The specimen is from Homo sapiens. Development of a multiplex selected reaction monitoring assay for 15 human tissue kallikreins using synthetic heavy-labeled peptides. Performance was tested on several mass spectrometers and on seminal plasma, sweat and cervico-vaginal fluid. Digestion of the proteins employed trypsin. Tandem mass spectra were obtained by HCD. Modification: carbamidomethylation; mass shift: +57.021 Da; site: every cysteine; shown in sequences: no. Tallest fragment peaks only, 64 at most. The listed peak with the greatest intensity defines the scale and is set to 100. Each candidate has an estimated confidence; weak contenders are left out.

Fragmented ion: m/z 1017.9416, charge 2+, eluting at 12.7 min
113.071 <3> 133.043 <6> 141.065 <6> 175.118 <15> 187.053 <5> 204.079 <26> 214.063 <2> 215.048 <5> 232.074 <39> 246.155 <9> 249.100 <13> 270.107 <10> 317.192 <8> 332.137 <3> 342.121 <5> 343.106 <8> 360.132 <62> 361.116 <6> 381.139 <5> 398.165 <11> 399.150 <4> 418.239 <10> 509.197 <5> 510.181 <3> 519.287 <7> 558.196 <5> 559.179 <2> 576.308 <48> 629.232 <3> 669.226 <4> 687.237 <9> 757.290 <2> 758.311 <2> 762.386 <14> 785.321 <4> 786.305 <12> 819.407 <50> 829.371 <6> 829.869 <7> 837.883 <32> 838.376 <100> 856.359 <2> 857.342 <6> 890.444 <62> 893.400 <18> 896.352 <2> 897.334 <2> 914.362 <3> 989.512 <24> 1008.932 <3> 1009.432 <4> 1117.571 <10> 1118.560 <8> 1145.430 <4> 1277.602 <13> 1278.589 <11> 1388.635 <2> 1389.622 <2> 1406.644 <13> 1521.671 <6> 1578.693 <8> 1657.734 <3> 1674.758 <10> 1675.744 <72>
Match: CAQPGDQCQ[Deamidated]VAGWGTTAAR, 0.75; else CAQPGDQ[Deamidated]CQVAGWGTTAAR, 0.25
The doubt is over which residue is modified.
From protein: Kallikrein-10 (KLK10, O43240)
Species: Homo sapiens
Measured neutral mass: 2033.869 Da
Ion assignments (top candidate): y1 (175.118) | y2 (246.155) | y3 (317.192) | y4 (418.239) | y5 (519.287) | y6 (576.308) | y7 (762.386) | y8 (819.407) | y9 (890.444) | y10 (989.512) | y11 (1118.560) | y12 (1278.589) | y13 (1406.644) | y14 (1521.671) | y15 (1578.693) | y16 (1675.744) | y16++ (838.376) | b2 (232.074) | b3 (360.132) | b6 (629.232) | b7 (757.290) | b10 (1145.430) | y13-H2O (1388.635) | y13-NH3 (1389.622) | y16-H2O (1657.734) | y16-H2O++ (829.371) | y16-NH3++ (829.869) | y17-H2O++ (893.400) | b2-H2O (214.063) | b3-H2O (342.121) | b3-NH3 (343.106) | a1 (133.043) | a2 (204.079) | a3 (332.137) | prec-H2O++ (1008.932) | prec-NH3++ (1009.432) | internal PGD (270.107) | internal QPGD (398.165) | internal PGDQC (558.196) | internal PGDQCQ[Deamidated] (687.237)